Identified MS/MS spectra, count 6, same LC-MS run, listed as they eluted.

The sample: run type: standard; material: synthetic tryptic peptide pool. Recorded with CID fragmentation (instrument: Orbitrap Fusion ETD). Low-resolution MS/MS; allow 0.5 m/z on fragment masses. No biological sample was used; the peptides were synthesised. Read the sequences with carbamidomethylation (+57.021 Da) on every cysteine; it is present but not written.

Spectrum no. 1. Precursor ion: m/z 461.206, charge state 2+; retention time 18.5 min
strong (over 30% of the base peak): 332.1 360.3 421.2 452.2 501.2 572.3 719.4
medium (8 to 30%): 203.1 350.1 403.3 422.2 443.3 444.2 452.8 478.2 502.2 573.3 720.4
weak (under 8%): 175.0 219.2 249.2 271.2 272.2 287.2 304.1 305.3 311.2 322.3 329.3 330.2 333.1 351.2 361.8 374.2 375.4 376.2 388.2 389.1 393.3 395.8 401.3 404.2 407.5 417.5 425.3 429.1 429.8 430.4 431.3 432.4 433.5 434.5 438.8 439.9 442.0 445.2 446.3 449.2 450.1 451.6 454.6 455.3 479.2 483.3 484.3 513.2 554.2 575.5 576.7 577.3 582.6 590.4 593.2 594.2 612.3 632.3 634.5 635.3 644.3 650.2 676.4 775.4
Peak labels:
272.2	y2 +PR
329.3	y3 +G
444.2	y4 +N[Deamidated]
501.2	y5 +G
572.3	y6 +A
719.4	y7 +F
360.3	y7++
203.1	b2 +DS
350.1	b3 +F
421.2	b4 +A
478.2	b5 +G
593.2	b6 +N[Deamidated]
332.1	b3-H2O
403.3	b4-H2O
452.2	prec-H2O++
351.2	b3 isotope
404.2	b4-H2O isotope
422.2	b4 isotope
445.2	y4 isotope
479.2	b5 isotope
502.2	y5 isotope
573.3	y6 isotope
594.2	b6 isotope
720.4	y7 isotope
Best candidate: DSFAGN[Deamidated]GPR
ID confidence: 95%
Chemical formula: C38H56N12O15
Explained intensity: 79%

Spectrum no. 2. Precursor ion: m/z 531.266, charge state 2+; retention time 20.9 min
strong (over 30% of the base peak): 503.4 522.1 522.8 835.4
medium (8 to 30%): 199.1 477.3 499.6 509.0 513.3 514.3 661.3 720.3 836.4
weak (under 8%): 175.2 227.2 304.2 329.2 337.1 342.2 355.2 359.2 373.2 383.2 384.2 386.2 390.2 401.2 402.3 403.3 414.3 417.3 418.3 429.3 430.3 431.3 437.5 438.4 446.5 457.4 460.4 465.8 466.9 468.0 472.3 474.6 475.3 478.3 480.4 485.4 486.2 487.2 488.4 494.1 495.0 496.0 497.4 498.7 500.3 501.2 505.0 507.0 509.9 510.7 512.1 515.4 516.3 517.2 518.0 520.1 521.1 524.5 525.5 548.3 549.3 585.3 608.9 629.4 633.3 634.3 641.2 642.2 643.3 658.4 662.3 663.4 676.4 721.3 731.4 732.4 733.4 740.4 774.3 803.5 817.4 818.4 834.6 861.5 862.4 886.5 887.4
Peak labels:
175.2	y1 +R
390.2	y3 +TN
477.3	y4 +S
548.3	y5 +A
720.3	y7 +GD
835.4	y8 +N[Deamidated]
227.2	b2 +LL
342.2	b3 +N[Deamidated]
585.3	b6 +GDA
373.2	y3-NH3
817.4	y8-H2O
199.1	a2
522.1	prec-H2O++
478.3	y4 isotope
549.3	y5 isotope
721.3	y7 isotope
836.4	y8 isotope
Best candidate: LLN[Deamidated]GDASTNR
ID confidence: 99%
Chemical formula: C42H72N14O18
Explained intensity: 26%

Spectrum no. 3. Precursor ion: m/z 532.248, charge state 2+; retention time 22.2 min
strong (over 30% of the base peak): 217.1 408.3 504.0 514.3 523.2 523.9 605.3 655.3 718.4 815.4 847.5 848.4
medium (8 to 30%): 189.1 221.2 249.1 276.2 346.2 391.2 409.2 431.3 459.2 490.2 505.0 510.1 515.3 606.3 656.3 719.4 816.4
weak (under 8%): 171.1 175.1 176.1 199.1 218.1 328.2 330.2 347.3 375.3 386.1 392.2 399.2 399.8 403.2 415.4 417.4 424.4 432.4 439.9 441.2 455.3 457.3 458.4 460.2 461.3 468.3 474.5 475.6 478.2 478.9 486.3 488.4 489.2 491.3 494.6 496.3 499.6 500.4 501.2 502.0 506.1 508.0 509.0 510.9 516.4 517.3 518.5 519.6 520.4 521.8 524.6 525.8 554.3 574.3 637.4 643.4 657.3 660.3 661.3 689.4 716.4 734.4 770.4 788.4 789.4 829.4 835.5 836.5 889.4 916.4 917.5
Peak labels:
175.1	y1 +R
276.2	y2 +T
375.3	y3 +V
490.2	y4 +D
605.3	y5 +D
718.4	y6 +I
847.5	y7 +E
217.1	b2 +SE
346.2	b3 +E
459.2	b4 +I
574.3	b5 +D
689.4	b6 +D
788.4	b7 +V
889.4	b8 +T
829.4	y7-H2O
199.1	b2-H2O
328.2	b3-H2O
441.2	b4-H2O
770.4	b7-H2O
189.1	a2
431.3	a4
523.2	prec-H2O++
460.2	b4 isotope
491.3	y4 isotope
606.3	y5 isotope
719.4	y6 isotope
789.4	b7 isotope
848.4	y7 isotope
Best candidate: SEEIDDVTR
ID confidence: 99%
Chemical formula: C42H70N12O20
Explained intensity: 47%

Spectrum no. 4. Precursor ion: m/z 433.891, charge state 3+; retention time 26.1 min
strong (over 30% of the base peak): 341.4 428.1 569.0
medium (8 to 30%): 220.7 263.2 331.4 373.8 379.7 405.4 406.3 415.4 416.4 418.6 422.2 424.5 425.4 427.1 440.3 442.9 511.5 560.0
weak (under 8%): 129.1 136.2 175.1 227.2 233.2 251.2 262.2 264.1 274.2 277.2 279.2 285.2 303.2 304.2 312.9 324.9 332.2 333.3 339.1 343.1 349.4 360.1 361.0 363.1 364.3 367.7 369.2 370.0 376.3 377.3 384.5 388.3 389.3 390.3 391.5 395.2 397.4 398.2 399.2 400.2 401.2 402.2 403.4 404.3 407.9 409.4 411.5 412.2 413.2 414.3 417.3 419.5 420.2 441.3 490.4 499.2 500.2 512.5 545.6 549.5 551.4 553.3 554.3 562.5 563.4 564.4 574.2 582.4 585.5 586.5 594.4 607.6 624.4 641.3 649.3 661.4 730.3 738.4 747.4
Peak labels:
175.1	y1 +R
303.2	y2 +Q
440.3	y3 +H
220.7	y3++
553.3	y4 +I
624.4	y5 +A
442.9	y7++ +FL
511.5	y8++ +H
341.4	y8+++
569.0	y9++ +N[Deamidated]
379.7	y9+++
279.2	b2 +YN[Deamidated]
416.4	b3 +H
747.4	b6 +FLA
428.1	prec-H2O+++
417.3	b3 isotope
441.3	y3 isotope
Best candidate: YN[Deamidated]HFLAIHQR
ID confidence: 98%
Chemical formula: C60H86N18O15
Explained intensity: 43%

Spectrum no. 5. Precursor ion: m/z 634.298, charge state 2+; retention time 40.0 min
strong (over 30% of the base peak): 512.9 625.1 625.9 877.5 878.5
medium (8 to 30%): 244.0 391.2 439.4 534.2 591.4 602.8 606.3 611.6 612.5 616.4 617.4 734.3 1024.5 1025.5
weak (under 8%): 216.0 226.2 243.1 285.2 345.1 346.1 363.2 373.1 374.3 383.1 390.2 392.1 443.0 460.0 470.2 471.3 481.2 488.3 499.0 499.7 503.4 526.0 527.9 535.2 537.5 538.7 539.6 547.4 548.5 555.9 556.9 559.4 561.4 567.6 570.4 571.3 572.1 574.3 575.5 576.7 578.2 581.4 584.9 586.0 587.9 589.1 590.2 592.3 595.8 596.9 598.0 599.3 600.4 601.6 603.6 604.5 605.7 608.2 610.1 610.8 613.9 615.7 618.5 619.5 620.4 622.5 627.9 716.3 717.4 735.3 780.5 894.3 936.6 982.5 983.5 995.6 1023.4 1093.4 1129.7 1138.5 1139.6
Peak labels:
534.2	y4
877.5	y7 +PFV
439.4	y7++
1024.5	y8 +F
512.9	y8++
244.0	b2 +N[Deamidated]Q
391.2	b3 +F
488.3	b4 +P
734.3	b6 +FV
1093.4	b9 +CQA
226.2	b2-H2O
373.1	b3-H2O
470.2	b4-H2O
716.3	b6-H2O
216.0	a2
363.2	a3
625.1	prec-H2O++
392.1	b3 isotope
535.2	y4 isotope
735.3	b6 isotope
878.5	y7 isotope
1025.5	y8 isotope
Best candidate: N[Deamidated]QFPFVCQAR
ID confidence: 90%
Next best: NQ[Deamidated]FPFVCQAR, 10%
The peaks do not settle the modification site.
Chemical formula: C56H82N16O16S
Explained intensity: 49%

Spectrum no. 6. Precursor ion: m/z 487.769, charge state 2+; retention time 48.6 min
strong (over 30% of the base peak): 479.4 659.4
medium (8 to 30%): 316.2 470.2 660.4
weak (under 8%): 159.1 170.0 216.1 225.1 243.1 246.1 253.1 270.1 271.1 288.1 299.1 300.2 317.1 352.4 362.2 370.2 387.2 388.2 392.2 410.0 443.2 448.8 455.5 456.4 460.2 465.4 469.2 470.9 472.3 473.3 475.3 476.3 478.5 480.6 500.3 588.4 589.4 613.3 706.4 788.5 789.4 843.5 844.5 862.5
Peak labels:
362.2	y3 +NTK
475.3	y4 +L
588.4	y5 +L
659.4	y6 +A
788.5	y7 +E
316.2	b2 +WE
387.2	b3 +A
500.3	b4 +L
299.1	b2-NH3
288.1	a2
388.2	b3 isotope
476.3	y4 isotope
589.4	y5 isotope
660.4	y6 isotope
789.4	y7 isotope
Best candidate: WEALLNTK
ID confidence: 99%
Chemical formula: C45H71N11O13
Explained intensity: 43%